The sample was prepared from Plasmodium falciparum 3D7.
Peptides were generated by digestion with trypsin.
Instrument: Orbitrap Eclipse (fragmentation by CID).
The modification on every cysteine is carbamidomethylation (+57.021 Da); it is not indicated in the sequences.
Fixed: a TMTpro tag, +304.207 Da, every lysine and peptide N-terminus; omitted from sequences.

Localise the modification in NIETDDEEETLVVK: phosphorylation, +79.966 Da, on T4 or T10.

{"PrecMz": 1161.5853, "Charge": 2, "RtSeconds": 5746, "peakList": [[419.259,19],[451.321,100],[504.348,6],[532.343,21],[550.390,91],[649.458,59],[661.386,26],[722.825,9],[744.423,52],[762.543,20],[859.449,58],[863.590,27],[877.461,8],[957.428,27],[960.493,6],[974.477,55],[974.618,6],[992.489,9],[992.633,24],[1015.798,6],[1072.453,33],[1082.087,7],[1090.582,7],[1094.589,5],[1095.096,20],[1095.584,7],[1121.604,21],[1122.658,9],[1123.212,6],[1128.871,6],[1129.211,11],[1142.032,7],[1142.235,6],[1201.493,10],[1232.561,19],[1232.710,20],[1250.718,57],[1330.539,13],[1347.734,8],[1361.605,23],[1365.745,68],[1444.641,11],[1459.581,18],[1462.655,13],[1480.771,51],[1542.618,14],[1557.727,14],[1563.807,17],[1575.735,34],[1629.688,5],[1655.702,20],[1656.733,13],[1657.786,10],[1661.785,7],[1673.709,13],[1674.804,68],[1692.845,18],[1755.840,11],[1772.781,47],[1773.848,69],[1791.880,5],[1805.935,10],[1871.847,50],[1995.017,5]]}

Modification site T4, peptide NIET[+79.9663]DDEEETLVVK. When tested against y8+ at 1250.718, y9+ at 1365.745 and y10+ at 1480.771, the placement at T4 holds and the placement at T10 does not.

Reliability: very high
Peak identities:
* 451.321 = y1+
* 550.390 = y2+
* 1674.804 = b12-H3PO4+
* 1365.745 = y9+
* 649.458 = y3+
* 859.449 = b5-H3PO4+
* 1250.718 = y8+
* 974.477 = b6-H3PO4+
* 744.423 = b4-H3PO4+
* 1480.771 = y10+
* 1871.847 = b13+
* 1772.781 = b12+
* 1575.735 = b11-H3PO4+
* 1072.453 = b6+
* 863.590 = y5+
* 957.428 = b5+
* 661.386 = b3+
* 992.633 = y6+
* 1361.605 = b9-H3PO4+
* 532.343 = b2+
* 1232.710 = y8-H2O+
* 762.543 = y4+
* 1655.702 = b11-H2O+
* 419.259 = b1+
* 1232.561 = b8-H3PO4+
* 1459.581 = b9+
* 1692.845 = y12-H3PO4+
* 1563.807 = y11-H3PO4+
* 1542.618 = b10-H2O+
* 1673.709 = b11+
* 1330.539 = b8+
* 1462.655 = b10-H3PO4+
* 1201.493 = b7+
* 1805.935 = y13-H3PO4+
* 1347.734 = y9-H2O+
* 1661.785 = y11+
* 504.348 = a2+
* 974.618 = y6-H2O+